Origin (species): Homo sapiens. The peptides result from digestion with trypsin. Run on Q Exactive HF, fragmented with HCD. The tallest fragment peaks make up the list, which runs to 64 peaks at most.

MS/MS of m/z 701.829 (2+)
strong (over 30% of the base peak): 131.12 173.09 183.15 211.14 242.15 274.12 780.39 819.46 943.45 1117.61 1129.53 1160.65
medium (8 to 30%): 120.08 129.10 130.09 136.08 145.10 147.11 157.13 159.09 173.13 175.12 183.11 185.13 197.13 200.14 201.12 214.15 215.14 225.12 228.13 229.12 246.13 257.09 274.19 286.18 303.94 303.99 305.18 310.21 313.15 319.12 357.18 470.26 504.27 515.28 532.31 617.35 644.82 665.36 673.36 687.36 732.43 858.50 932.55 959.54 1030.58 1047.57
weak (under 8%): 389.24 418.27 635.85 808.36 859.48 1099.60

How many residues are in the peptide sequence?
Residues: 10.

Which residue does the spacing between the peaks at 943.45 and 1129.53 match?
The residue matching the gap of 186.08 is tryptophan (W), residue mass 186.08.

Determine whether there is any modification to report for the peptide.
Yes, it has carbamidomethylation on C2.

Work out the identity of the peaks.
175.12 is y(1); 274.19 is y(2); 665.36 is y(5); 780.39 is y(6); 943.45 is y(7); 1129.53 is y(8); 274.12 is b(2); 246.13 is a(2); 136.08 is Imm-Y; 159.09 is Imm-W

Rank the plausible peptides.
LC[Carbamidomethyl]WYDYVEVR
Reliability: very high, 99%

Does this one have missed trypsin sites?
None were missed.

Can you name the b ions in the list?
b2.

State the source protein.
Tolloid-like protein 2 (TLL2, Q9Y6L7), residues 403 to 412 (other genes whose proteins hold it: 1).

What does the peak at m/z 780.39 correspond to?
At m/z 780.39 the ion is y(6), which denotes the last 6 residues (DYVEVR), charge 1+.